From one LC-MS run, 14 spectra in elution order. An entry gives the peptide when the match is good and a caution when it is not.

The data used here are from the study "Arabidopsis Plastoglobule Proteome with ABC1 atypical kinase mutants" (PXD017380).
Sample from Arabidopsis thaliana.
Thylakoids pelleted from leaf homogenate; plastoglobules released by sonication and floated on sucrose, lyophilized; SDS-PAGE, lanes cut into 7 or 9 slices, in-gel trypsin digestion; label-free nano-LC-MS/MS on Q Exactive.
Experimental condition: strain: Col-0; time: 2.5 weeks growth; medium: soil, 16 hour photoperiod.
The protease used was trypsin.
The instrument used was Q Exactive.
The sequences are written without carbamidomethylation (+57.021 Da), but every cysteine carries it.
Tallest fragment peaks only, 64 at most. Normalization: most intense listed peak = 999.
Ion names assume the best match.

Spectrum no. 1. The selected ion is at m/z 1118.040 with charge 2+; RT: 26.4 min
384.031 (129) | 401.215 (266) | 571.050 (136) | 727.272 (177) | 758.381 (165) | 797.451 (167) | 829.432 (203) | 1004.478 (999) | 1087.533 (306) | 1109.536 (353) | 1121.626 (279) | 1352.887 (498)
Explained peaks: 401.22 y(3)+ | 758.38 y(7)+ | 829.43 y(8)+ | 1087.53 y(11)+ | 1004.48 y(21)++ | 1109.54 prec-NH3++
Call: QVPTGATGTATYSGNAAQGTPER, probability 0.60
Neutral mass: 2234.065 Da

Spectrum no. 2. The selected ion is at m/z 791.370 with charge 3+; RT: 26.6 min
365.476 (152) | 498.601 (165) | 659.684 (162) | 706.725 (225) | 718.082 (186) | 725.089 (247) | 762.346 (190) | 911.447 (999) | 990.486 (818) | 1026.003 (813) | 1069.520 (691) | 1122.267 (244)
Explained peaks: 762.35 y(8)+ | 911.45 y(18)++ | 990.49 y(20)++ | 1026.00 y(21)++ | 1069.52 y(22)++
Call: M[Oxidation]SSASAGEYRPSAVSLSSNGGGQR, probability 0.60
Neutral mass: 2371.088 Da

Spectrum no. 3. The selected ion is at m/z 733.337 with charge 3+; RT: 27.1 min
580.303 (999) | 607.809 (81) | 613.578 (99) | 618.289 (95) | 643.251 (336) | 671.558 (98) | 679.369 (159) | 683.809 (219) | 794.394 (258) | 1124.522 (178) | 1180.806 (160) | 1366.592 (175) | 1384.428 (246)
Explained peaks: 580.30 y(5)+ | 679.37 y(6)+ | 794.39 y(7)+ | 1124.52 y(10)+ | 1366.59 y(12)+ | 683.81 y(12)++ | 618.29 y(11)-NH3++
Call: GDISM[Oxidation]NVVNQNTDDVPHGNR, probability 0.90
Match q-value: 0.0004
Neutral mass: 2196.989 Da

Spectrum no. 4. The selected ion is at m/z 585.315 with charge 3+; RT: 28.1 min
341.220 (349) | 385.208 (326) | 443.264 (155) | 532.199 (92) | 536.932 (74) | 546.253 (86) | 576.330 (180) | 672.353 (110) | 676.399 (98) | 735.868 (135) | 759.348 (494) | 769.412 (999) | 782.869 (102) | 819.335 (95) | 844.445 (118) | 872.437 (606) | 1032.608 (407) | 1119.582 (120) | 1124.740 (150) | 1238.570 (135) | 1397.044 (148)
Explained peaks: 341.22 y(3)+ | 672.35 y(6)+ | 769.41 y(7)+ | 385.21 y(7)++ | 759.35 b(7)+ | 872.44 b(8)+ | 844.45 a(8)+
Call: KVASEDEIIPETTPPK, probability 0.90
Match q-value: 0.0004
Neutral mass: 1752.923 Da

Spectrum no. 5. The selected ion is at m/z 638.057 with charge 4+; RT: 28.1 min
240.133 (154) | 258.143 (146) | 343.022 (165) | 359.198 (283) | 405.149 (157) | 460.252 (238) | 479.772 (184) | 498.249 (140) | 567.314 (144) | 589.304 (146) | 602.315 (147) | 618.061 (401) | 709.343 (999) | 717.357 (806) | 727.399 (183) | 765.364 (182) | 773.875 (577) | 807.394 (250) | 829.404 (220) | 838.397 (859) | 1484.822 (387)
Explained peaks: 460.25 y(4)+ | 589.30 y(5)+ | 717.36 y(6)+ | 479.77 y(8)++ | 773.88 y(13)++ | 838.40 y(14)++ | 807.39 y(21)+++ | 258.14 b(2)+ | 727.40 b(7)+ | 765.36 y(13)-NH3++ | 240.13 b(2)-H2O+ | 567.31 b(5)-H2O+
Call: EKDVIAAM[Oxidation]EQDTDELKQETPSR, probability 0.90
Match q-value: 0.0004
Neutral mass: 2548.199 Da

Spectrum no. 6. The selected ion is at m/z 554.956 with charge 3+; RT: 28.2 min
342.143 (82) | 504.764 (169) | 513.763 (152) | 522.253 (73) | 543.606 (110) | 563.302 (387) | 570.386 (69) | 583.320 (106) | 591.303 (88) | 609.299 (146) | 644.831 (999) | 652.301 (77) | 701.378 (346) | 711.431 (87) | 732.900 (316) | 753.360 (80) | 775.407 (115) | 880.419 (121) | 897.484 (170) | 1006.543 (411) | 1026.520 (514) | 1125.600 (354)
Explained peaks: 583.32 y(5)+ | 897.48 y(8)+ | 1026.52 y(9)+ | 513.76 y(9)++ | 1125.60 y(10)+ | 563.30 y(10)++ | 644.83 y(11)++ | 701.38 y(12)++ | 504.76 y(9)-H2O++
Call: NFIYVEADKEAHVK, probability 0.90
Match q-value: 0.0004
Species: Arabidopsis thaliana
Neutral mass: 1661.846 Da

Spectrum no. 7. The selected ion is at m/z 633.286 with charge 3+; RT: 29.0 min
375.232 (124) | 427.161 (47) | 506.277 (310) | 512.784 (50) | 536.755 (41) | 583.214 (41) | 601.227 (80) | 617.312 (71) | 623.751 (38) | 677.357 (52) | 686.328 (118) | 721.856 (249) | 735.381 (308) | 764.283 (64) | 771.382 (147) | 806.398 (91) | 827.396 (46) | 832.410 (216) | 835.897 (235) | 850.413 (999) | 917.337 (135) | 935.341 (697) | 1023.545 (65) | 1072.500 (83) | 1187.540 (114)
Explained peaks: 375.23 y(3)+ | 506.28 y(4)+ | 735.38 y(6)+ | 850.41 y(7)+ | 601.23 b(6)+ | 764.28 b(7)+ | 935.34 b(9)+ | 617.31 y(5)-NH3+ | 832.41 y(7)-H2O+ | 583.21 b(6)-H2O+ | 917.34 b(9)-H2O+ | 623.75 b(12)-H2O++
Call: SSSSHDYNGIDTQMSIR, probability 0.90
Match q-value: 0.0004
Neutral mass: 1896.836 Da

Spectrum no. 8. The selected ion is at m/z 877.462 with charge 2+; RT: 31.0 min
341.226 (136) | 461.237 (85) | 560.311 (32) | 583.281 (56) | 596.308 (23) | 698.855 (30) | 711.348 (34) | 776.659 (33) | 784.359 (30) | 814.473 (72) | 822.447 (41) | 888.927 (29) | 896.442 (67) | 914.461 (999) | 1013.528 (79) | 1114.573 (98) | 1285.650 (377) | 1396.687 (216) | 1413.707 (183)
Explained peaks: 461.24 y(4)+ | 560.31 y(5)+ | 914.46 y(8)+ | 1013.53 y(9)+ | 1114.57 y(10)+ | 1285.65 y(12)+ | 1413.71 y(13)+ | 896.44 y(8)-H2O+ | 1396.69 y(13)-NH3+ | 822.45 b(8)-H2O+
Call: NLIQGNTVPQEVEQGK, probability 0.90
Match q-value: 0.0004
Neutral mass: 1752.909 Da

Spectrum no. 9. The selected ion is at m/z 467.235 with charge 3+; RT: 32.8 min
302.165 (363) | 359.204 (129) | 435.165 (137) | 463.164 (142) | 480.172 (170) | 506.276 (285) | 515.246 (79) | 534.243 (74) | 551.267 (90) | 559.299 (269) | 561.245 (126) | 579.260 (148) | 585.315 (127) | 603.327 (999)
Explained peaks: 359.20 y(3)+ | 506.28 y(4)+ | 603.33 y(5)+ | 302.17 y(5)++ | 585.32 y(5)-H2O+
Call: [Acetyl]-MSIGHSAAPFSPR, probability 0.90
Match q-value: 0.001
Neutral mass: 1398.683 Da

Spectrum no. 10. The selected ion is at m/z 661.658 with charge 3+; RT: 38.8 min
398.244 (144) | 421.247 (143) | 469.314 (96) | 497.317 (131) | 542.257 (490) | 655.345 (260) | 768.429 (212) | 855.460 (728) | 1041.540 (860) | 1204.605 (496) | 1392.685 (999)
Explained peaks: 542.26 y(4)+ | 655.35 y(5)+ | 768.43 y(6)+ | 855.46 y(7)+ | 1041.54 y(8)+ | 1204.61 y(9)+ | 1392.69 y(11)+
Call: TFDQVSTYWSLIHEEK, probability 0.90
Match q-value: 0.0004
Species: Arabidopsis thaliana
Neutral mass: 1981.952 Da

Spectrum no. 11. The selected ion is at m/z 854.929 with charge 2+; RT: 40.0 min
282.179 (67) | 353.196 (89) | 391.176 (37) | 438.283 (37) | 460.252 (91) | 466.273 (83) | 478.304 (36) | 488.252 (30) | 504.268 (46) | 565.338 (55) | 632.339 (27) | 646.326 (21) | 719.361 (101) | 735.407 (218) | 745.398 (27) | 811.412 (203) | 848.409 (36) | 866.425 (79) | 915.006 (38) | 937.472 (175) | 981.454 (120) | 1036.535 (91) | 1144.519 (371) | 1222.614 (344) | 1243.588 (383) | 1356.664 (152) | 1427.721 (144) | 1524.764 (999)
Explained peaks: 391.18 y(3)+ | 504.27 y(4)+ | 719.36 y(6)+ | 866.43 y(7)+ | 981.45 y(8)+ | 1144.52 y(9)+ | 1243.59 y(10)+ | 1356.66 y(11)+ | 1427.72 y(12)+ | 1524.76 y(13)+ | 811.41 y(14)++ | 466.27 b(5)+ | 565.34 b(6)+ | 848.41 y(7)-H2O+ | 478.30 int. PPALV
Call: SPPALVYDFSQLDEK, probability 0.99
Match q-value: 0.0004
Neutral mass: 1707.843 Da

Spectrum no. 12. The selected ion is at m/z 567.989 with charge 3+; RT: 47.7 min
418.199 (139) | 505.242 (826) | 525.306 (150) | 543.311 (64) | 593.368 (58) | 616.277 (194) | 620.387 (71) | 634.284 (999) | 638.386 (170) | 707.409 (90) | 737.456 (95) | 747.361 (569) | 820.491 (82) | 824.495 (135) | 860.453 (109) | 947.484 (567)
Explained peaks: 418.20 y(4)+ | 505.24 y(5)+ | 634.28 y(6)+ | 747.36 y(7)+ | 860.45 y(8)+ | 947.48 y(9)+ | 543.31 b(6)+ | 616.28 y(6)-H2O+ | 525.31 b(6)-H2O+ | 638.39 b(7)-H2O+ | 737.46 b(8)-H2O+ | 824.50 b(9)-H2O+
Call: AGTVLTLVSLLESADGR, probability 0.90
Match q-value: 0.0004
Species: Arabidopsis thaliana
Neutral mass: 1700.945 Da

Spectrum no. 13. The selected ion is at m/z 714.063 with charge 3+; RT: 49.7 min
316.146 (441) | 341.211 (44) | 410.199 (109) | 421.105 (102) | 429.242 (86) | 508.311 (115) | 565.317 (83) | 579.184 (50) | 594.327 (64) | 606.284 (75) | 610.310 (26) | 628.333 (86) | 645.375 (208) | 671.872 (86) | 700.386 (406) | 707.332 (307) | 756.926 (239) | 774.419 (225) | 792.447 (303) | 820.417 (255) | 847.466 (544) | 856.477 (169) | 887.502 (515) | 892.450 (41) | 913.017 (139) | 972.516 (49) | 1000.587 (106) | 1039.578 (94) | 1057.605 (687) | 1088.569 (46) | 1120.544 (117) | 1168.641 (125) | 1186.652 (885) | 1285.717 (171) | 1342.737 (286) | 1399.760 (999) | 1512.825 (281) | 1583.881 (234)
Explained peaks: 508.31 y(4)+ | 645.38 y(5)+ | 774.42 y(6)+ | 887.50 y(7)+ | 1000.59 y(8)+ | 1057.61 y(9)+ | 1186.65 y(10)+ | 1285.72 y(11)+ | 1342.74 y(12)+ | 671.87 y(12)++ | 1399.76 y(13)+ | 700.39 y(13)++ | 756.93 y(14)++ | 1583.88 y(15)+ | 792.45 y(15)++ | 856.48 y(16)++ | 913.02 y(17)++ | 628.33 b(6)+ | 1168.64 y(10)-H2O+ | 847.47 y(16)-H2O++
Call: TDVIQALGGVEGILEHTLFK, probability 0.99
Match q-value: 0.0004
Neutral mass: 2139.167 Da

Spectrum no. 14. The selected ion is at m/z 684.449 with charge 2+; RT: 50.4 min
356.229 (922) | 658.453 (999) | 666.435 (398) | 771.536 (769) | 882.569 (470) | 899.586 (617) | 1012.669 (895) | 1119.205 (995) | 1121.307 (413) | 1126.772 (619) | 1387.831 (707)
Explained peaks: 658.45 y(6)+ | 771.54 y(7)+ | 899.59 y(8)+ | 1012.67 y(9)+ | 882.57 y(8)-NH3+
Call: IELLQLATLLLK, probability 0.90
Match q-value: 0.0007
Neutral mass: 1366.883 Da